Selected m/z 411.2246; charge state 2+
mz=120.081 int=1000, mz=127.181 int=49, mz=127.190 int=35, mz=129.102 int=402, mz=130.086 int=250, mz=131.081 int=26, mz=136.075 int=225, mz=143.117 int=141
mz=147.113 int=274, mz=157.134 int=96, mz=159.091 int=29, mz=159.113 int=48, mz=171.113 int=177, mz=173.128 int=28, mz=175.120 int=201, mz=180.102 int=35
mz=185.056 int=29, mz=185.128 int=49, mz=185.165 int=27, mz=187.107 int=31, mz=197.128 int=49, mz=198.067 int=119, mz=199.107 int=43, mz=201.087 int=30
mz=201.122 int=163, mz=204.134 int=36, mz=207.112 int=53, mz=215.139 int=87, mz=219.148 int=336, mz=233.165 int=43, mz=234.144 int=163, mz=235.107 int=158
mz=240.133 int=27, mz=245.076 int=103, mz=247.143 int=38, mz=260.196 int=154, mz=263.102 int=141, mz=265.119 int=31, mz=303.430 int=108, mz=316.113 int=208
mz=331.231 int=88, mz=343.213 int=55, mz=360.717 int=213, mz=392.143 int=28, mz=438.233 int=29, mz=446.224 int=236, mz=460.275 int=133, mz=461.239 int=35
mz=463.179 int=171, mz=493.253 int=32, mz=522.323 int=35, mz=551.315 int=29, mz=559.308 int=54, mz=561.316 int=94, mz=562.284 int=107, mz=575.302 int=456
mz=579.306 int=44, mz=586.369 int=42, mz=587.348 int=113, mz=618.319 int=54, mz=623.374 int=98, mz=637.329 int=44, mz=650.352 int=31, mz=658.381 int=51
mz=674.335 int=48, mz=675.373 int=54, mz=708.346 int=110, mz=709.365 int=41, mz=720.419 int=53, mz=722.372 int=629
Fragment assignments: 147.11 -> y1 +K, 260.20 -> y2 +I, 331.23 -> y3 +A, 460.28 -> y4 +E, 575.30 -> y5 +D, 722.37 -> y6 +F, 247.14 -> b2 +VF, 129.10 -> y1-H2O, 130.09 -> y1-NH3, 219.15 -> a2, 316.11 -> int. DEA, 392.14 -> int. FDE, 463.18 -> int. FDEA, 120.08 -> immonium F
Plausible peptides:
#1 VFDEAIK (very high, 98%)
Modified residues: none
Elemental formula: C38H60N8O12
Calculated mass: 820.4331 Da
Share of listed intensity explained: 49%
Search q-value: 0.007
Stretches of unproven order: none

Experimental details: Digestion of the proteins employed trypsin. Note that fragmentation was by HCD.